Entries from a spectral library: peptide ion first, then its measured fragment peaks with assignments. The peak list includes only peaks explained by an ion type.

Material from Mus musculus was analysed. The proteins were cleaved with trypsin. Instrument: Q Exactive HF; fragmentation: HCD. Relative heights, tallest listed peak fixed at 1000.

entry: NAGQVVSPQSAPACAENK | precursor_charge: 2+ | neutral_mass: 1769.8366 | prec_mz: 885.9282
ProductMz,rel_int,Annotation
158.0922,105,a2
186.0875,472,b2
243.1090,90,b3
257.1232,102,internal AGQ
261.1570,100,y2
285.1541,135,internal GQV
354.1399,93,b4-NH3
371.1676,509,b4
442.2417,88,a5
453.2064,212,b5-NH3
470.2366,422,b5
552.2772,134,b6-NH3
558.2626,98,y11(2+)
564.2429,82,y5
569.3018,153,b6
639.3105,97,b7-NH3
656.3373,89,b7
732.3350,770,y7
803.3738,152,y8
890.4067,179,y9
1115.5161,1000,y11
1202.5504,947,y12
1301.6185,579,y13
1400.6849,183,y14
$$$$
Match confidence: firm